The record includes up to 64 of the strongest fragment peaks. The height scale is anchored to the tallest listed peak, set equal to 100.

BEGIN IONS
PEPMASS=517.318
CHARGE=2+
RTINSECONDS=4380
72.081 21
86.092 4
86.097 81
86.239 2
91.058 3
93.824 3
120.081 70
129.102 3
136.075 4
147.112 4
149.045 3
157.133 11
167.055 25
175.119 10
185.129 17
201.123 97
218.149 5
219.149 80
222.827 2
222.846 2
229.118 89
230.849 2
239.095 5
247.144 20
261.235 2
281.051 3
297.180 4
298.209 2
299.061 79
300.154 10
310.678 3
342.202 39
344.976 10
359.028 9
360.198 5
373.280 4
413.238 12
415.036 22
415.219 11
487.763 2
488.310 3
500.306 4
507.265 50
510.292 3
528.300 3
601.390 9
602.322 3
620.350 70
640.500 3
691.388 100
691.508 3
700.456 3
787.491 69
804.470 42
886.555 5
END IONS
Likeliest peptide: FVSVIDLLK [confident, 99%]
Calculated mass: 1032.6219 Da; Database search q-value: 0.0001; From protein: Probable phosphoketolase (slr0453, P74690); Taxon: Synechocystis sp.; Measured neutral mass: 1032.621 Da; Stretches of unproven order: none
Fragment matches:
mz,ion
72.081,immonium V
86.097,immonium L/I
120.081,immonium F
129.102,y_1-H2O
147.112,y_1
219.149,a_2
247.144,b_2
342.202,int(IDL)
373.280,y_3
415.219,int(SVID)
488.310,y_4
601.390,y_5
700.456,y_6
787.491,y_7
886.555,y_8

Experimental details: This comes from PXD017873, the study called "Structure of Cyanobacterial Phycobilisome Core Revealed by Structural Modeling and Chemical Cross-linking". This one is from Synechocystis sp. PCC 6803 substr. GT-S. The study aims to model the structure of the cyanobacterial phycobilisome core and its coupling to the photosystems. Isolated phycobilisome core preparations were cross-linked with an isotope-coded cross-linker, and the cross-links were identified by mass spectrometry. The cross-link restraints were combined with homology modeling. Conditions of this sample: treatment: BS3 chemical cross-linking. Proteins were digested with trypsin. Instrument | Q Exactive HF.